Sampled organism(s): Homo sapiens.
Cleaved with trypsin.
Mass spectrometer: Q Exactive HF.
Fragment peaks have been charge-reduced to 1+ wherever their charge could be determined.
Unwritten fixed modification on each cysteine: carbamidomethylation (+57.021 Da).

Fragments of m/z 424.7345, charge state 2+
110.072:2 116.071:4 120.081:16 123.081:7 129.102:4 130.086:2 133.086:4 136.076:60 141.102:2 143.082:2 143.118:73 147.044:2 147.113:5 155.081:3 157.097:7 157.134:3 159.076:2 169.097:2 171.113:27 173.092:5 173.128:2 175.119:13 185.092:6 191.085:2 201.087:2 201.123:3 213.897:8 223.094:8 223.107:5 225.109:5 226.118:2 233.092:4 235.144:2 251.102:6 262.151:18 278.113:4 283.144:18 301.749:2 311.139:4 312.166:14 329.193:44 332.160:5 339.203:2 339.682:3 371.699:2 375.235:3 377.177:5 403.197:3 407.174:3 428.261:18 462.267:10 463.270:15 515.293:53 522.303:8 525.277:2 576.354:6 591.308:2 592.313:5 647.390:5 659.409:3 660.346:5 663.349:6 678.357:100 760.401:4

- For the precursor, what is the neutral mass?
  The expression (m/z − 1.00728) × 2 evaluates to 847.454 Da.

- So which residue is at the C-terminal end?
  Arginine, i.e. R.

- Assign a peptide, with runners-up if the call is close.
  AVYSVPGR
Posterior probability: 99%
Competing matches: none in contention

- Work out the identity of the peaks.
  175.119,y1
329.193,y3
428.261,y4
515.293,y5
678.357,y6
339.682,y6++
171.113,b2
312.166,y3-NH3
660.346,y6-H2O
760.401,y7-NH3
403.197,b4-H2O
143.118,a2
155.081,PG internal
223.107,YS-CO internal
233.092,YS-H2O internal
251.102,YS internal
136.076,imm Y

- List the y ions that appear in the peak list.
  y1, y3, y4, y5 and y6.

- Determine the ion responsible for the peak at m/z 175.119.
  Identity of m/z 175.119: y1 - the last residue (R), charge 1+.

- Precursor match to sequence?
  The deviation from the calculated m/z of 424.7349 is -0.9 ppm.

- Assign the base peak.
  m/z 678.357 is due to y6, that is, the last 6 residues (YSVPGR), charge 1+.